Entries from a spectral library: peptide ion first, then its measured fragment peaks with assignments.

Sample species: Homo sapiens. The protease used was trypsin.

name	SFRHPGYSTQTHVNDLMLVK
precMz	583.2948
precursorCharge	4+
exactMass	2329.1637
m/z,Relative,Annotation
291.156,76,
329.191,169,
330.172,73,
333.165,108,b6-NH3++
334.139,403,
341.674,198,b6++
359.264,98,y3
391.206,436,b3
392.215,105,
393.215,134,
409.705,114,
422.702,112,
437.538,140,
458.223,172,
466.202,129,HVND internal
467.223,80,b12+++
474.198,117,NDLM internal
482.263,76,
485.735,79,
499.236,77,
500.268,139,a4
508.235,78,b9-H2O++
521.271,225,
528.266,792,b4
543.251,99,
571.267,131,
576.602,325,b15+++
576.901,77,
577.270,245,
577.394,94,
579.296,92,
581.274,217,b10++
600.762,238,
603.386,122,y5
605.864,75,
622.801,116,b11-H2O++
623.294,231,b11-NH3++
632.795,97,
636.305,386,
657.310,181,
657.363,161,
682.336,77,b6
715.365,74,
725.407,79,
728.402,408,
735.369,1000,
740.447,81,
743.394,77,y13++
749.853,84,b13++
780.467,134,
834.437,213,
845.396,75,b7
853.935,84,
864.398,207,b15++
864.898,381,b15++ M+1
907.429,76,
920.938,138,b16++
921.435,224,b16++ M+1
931.529,141,y8
986.961,173,
1020.496,273,
1068.581,93,y9
1169.629,126,y10
1200.547,73,
Match confidence: confident